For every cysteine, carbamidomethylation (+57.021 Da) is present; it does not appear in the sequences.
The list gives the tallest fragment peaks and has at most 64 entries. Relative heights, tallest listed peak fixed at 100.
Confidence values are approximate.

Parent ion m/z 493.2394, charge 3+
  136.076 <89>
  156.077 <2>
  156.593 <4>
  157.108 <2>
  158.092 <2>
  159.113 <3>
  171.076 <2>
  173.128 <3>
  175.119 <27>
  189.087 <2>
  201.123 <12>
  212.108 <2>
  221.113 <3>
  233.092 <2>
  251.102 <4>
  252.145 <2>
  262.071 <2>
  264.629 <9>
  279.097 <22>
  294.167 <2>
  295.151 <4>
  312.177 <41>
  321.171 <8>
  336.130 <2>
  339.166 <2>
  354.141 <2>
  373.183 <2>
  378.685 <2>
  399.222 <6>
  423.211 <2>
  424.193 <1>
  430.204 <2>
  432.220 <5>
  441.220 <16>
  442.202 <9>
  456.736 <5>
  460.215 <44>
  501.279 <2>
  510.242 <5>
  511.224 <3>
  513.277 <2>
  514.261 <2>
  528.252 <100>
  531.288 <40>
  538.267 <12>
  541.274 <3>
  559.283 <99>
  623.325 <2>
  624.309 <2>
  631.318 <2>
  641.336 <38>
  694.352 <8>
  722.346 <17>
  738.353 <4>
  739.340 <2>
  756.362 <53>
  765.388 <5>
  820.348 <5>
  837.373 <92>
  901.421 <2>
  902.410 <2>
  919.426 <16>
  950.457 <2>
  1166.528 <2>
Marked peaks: {"136.08": "imm Y", "156.59": "y2²⁺", "157.11": "y1-H2O", "158.09": "y1-NH3", "173.13": "int(IS-CO)", "175.12": "y1", "201.12": "int(IS)", "212.11": "y3-H2O²⁺", "221.11": "y3²⁺", "251.10": "int(YD-CO)", "264.63": "y4²⁺", "279.10": "int(YD)", "294.17": "y2-H2O", "295.15": "y2-NH3", "312.18": "y2", "321.17": "y5²⁺", "336.13": "int(SEH-H2O)", "354.14": "int(SEH)", "373.18": "b3", "378.69": "y6²⁺", "423.21": "y3-H2O", "424.19": "y3-NH3", "432.22": "a4", "441.22": "y3", "442.20": "b4-H2O", "460.22": "b4", "510.24": "y4-H2O", "511.22": "y4-NH3", "528.25": "y4", "531.29": "a5", "541.27": "b5-H2O", "559.28": "b5", "623.33": "y5-H2O", "624.31": "y5-NH3", "641.34": "y5", "694.35": "a6", "722.35": "b6", "738.35": "y6-H2O", "739.34": "y6-NH3", "756.36": "y6", "820.35": "b7-NH3", "837.37": "b7", "901.42": "y7-H2O", "919.43": "y7", "950.46": "b8", "1166.53": "b10"}
Match: RESSVYDISEHR
Confidence: almost certain
Mods: none
Calculated monoisotopic mass: 1476.6957 Da
Precursor error: +0.4 ppm
Protein: Glutamate receptor ionotropic, NMDA 2B (Grin2b, Q01097)
Residues: 927-938

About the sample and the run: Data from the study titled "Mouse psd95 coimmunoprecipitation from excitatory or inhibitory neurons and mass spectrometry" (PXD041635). organism=Mus musculus. Sample conditions: genotype: PSD95-GFP knock-in, Cre in vGAT inhibitory neurons; neuron type: inhibitory; extract: GFP nanobody pull-down of PSD95 complexes. Cleaved with trypsin. MS instrument: LTQ | fragmentation: HCD.